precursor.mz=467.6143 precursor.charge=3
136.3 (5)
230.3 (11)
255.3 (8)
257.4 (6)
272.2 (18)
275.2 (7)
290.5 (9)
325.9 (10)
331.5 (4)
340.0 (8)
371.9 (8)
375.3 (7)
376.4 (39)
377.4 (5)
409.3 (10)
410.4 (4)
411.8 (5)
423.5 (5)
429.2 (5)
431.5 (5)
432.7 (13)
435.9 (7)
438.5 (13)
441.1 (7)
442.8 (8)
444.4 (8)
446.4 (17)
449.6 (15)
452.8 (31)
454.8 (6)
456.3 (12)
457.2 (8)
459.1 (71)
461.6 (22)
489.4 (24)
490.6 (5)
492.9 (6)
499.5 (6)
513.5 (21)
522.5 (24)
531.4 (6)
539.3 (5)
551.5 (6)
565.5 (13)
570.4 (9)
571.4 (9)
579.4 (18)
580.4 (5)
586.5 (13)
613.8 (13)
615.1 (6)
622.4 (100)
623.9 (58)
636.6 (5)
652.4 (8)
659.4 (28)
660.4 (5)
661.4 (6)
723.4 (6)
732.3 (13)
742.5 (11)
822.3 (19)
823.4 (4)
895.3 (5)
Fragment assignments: b2 2+ at 275.2, b4 2+ at 375.3, y1 at 376.4, y1 13C at 377.4, y2 at 489.4, b6 2+ at 513.5, y3 at 652.4, b3-NH3 at 661.4, y4 at 723.4
Best match: [TMT6plex]-YREAYLK[TMT6plex] 90%; else [TMT6plex]-ESFRYLK[TMT6plex] 5%
The fragments do not clearly separate these candidates.
Modifications: a TMT 6/10/11-plex tag on the N-terminus and a TMT 6/10/11-plex tag on K7 | Chemical formula: C60[13C]8H107N13[15N]2O16 | Error: -1.3 ppm | Cleavages seen: 5 of 6 | Protein match: KRR1 small subunit processome component homolog (KRR1, Q13601) | Residues: 67-73 | Species: Homo sapiens | Observed mass: 1399.821 Da | Order taken from the database: Y1-R2

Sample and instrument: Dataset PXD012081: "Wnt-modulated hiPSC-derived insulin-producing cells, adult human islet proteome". Species: Homo sapiens. Sample conditions: run type: fraction series; material: hiPSC-derived pancreatic endocrine cells and adult pancreatic islets (mixed in TMT pool); extract: basic pH reversed-phase peptide fraction. Proteolysis was carried out with trypsin. MS instrument: Orbitrap Fusion | fragmentation: CID. Fragment tolerance: 0.5 m/z.